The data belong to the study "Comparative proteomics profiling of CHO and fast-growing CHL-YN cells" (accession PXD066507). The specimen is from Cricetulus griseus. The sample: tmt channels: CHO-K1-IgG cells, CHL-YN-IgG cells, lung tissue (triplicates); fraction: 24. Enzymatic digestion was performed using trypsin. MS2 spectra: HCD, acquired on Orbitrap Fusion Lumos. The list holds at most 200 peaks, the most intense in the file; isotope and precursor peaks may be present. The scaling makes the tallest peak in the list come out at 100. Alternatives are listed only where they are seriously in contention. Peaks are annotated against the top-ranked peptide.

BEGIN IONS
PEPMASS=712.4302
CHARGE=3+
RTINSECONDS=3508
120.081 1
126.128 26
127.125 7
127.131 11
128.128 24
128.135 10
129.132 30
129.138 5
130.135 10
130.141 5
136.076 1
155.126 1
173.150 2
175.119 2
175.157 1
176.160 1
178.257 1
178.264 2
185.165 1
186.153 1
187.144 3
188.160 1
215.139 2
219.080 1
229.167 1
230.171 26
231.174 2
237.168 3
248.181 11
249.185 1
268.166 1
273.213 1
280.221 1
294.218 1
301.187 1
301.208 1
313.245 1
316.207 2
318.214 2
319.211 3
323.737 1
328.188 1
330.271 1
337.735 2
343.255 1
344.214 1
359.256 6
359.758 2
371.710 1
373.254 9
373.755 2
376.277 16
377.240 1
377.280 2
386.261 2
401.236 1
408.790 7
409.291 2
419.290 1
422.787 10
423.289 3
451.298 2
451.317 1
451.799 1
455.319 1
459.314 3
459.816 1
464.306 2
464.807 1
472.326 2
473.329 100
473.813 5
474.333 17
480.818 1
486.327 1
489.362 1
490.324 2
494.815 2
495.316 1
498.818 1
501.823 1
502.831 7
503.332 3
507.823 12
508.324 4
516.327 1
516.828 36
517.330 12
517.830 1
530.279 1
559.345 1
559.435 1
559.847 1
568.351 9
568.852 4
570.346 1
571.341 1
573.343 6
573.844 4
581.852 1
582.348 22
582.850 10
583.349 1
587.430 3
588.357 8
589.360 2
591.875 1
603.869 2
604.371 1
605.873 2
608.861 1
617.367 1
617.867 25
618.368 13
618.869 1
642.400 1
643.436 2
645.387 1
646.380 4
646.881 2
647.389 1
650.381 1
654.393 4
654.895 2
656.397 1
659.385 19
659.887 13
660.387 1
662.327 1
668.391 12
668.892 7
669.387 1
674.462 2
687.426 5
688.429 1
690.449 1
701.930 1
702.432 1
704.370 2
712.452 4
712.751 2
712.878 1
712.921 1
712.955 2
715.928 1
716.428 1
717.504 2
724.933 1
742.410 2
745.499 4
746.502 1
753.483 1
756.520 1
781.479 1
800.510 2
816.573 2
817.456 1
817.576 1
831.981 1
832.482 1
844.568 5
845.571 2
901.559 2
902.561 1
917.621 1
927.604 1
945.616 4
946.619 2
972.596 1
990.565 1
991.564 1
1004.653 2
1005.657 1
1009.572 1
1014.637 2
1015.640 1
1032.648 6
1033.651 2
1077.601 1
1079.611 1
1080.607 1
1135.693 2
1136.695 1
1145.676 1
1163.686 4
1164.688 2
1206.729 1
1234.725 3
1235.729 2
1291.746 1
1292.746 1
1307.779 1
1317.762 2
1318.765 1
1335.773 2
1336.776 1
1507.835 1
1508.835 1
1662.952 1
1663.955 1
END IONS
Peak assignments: 376.277 y1, 473.329 y2, 237.168 y2^2, 588.357 y3, 687.426 y4, 344.214 y4^2, 800.510 y5, 901.559 y6, 972.596 y7, 587.430 b1, 294.218 b1^2, 674.462 b2, 337.735 b2^2, 745.499 b3, 373.254 b3^2, 844.568 b4, 422.787 b4^2, 945.616 b5, 1032.648 b6, 516.828 b6^2, 1163.686 b7, 582.348 b7^2, 1234.725 b8, 617.867 b8^2, 1335.773 b9, 668.391 b9^2, 724.933 b10^2, 1662.952 b12, 831.981 b12^2, 455.319 y2-18, 570.346 y3-18, 927.604 b5-18, 464.306 b5-18^2, 1014.637 b6-18, 507.823 b6-18^2, 1145.676 b7-18, 573.343 b7-18^2, 608.861 b8-18^2, 1317.762 b9-18, 659.385 b9-18^2, 715.928 b10-18^2, 559.435 a1, 717.504 a3, 816.573 a4, 917.621 a5, 1004.653 a6, 1135.693 a7, 1206.729 a8, 1307.779 a9, 187.144 TL-28 internal, 215.139 TL internal, 219.080 SM internal, 328.188 LVD internal, 230.171 tag ion, 126.128 reporter ion, 127.125 reporter ion, 127.131 reporter ion, 128.128 reporter ion, 128.135 reporter ion, 129.132 reporter ion, 129.138 reporter ion, 130.135 reporter ion, 130.141 reporter ion, 231.174 tag ion isotope, 373.755 b3^2 isotope, 377.280 y1 isotope, 423.289 b4^2 isotope, 464.807 b5-18^2 isotope, 474.333 y2 isotope, 508.324 b6-18^2 isotope, 517.330 b6^2 isotope, 517.830 b6^2 2nd isotope, 573.844 b7-18^2 isotope, 582.850 b7^2 isotope, 583.349 b7^2 2nd isotope, 589.360 y3 isotope, 618.368 b8^2 isotope, 618.869 b8^2 2nd isotope, 659.887 b9-18^2 isotope, 660.387 b9-18^2 2nd isotope, 668.892 b9^2 isotope, 688.429 y4 isotope, 716.428 b10-18^2 isotope, 746.502 b3 isotope, 817.576 a4 isotope, 832.482 b12^2 isotope, 845.571 b4 isotope, 902.561 y6 isotope, 946.619 b5 isotope, 1005.657 a6 isotope, 1015.640 b6-18 isotope, 1033.651 b6 isotope, 1136.695 a7 isotope, 1164.688 b7 isotope, 1235.729 b8 isotope, 1318.765 b9-18 isotope, 1336.776 b9 isotope, 1663.955 b12 isotope
Top hit: [TMT6plex]-K[TMT6plex]SAVTSMATLVDPK[TMT6plex] - 99%
Monoisotopic mass: 2134.2640 Da | Error: +2.2 ppm | Intensity explained: 78% | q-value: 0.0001 | Protein: Endoglin (Eng, A0A8C2MBV1) | Observed mass: 2134.269 Da | Order not fixed by the main ion series: none